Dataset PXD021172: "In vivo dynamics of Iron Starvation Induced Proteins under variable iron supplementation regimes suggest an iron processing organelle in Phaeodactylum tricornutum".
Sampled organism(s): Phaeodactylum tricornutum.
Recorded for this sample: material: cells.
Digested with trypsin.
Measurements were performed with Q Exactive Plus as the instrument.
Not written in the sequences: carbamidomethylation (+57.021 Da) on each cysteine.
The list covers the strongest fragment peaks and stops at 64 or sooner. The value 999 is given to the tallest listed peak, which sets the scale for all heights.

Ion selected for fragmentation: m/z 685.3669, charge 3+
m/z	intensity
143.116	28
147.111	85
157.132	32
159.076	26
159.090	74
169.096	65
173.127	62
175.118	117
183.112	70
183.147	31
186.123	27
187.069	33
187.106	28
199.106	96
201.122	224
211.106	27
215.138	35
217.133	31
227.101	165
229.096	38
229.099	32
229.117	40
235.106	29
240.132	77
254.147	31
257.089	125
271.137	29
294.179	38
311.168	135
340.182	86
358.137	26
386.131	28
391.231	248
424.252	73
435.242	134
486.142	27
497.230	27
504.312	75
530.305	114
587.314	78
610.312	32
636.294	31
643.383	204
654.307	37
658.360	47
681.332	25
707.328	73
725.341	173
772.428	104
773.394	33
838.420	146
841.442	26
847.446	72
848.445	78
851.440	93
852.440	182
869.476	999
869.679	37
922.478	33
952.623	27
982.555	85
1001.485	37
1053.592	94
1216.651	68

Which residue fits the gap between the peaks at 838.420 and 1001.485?
A gap of 163.065 fits tyrosine (Y), residue mass 163.063.

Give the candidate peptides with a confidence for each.
  EVADPAAAIYAIPELANLGR (99%)

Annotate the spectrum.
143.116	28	unassigned
147.111	85	unassigned
157.132	32	unassigned
159.076	26	int(AD-CO)
159.090	74	unassigned
169.096	65	int(PA)
173.127	62	unassigned
175.118	117	y1+
183.112	70	unassigned
183.147	31	unassigned
186.123	27	unassigned
187.069	33	int(AD)
187.106	28	unassigned
199.106	96	int(PE-CO)
201.122	224	a2+
211.106	27	b2-H2O+
215.138	35	unassigned
217.133	31	unassigned
227.101	165	int(PE)
229.096	38	unassigned
229.099	32	unassigned
229.117	40	b2+
235.106	29	int(YA)
240.132	77	int(PAA)
254.147	31	unassigned
257.089	125	unassigned
271.137	29	unassigned
294.179	38	unassigned
311.168	135	int(PAAA)
340.182	86	int(IPE)
358.137	26	unassigned
386.131	28	unassigned
391.231	248	unassigned
424.252	73	int(PAAAI)
435.242	134	y8++
486.142	27	unassigned
497.230	27	unassigned
504.312	75	unassigned
530.305	114	y5+
587.314	78	int(PAAAIY)
610.312	32	unassigned
636.294	31	b7-H2O+
643.383	204	y6+
654.307	37	b7+
658.360	47	unassigned
681.332	25	unassigned
707.328	73	b8-H2O+
725.341	173	b8+
772.428	104	y7+
773.394	33	unassigned
838.420	146	b9+
841.442	26	unassigned
847.446	72	unassigned
848.445	78	unassigned
851.440	93	unassigned
852.440	182	y8-NH3+
869.476	999	y8+
869.679	37	unassigned
922.478	33	unassigned
952.623	27	unassigned
982.555	85	y9+
1001.485	37	b10+
1053.592	94	y10+
1216.651	68	y11+
Probable co-eluting peptide: AAQM(ox)GILALMVHEQLGNVDDILPFK/4 at m/z 685.61, with 147.11 -> y1+ | 271.14 -> b3+ | 294.18 -> y2+ | 391.23 -> y3+ | 504.31 -> y4+ | 847.45 -> y7+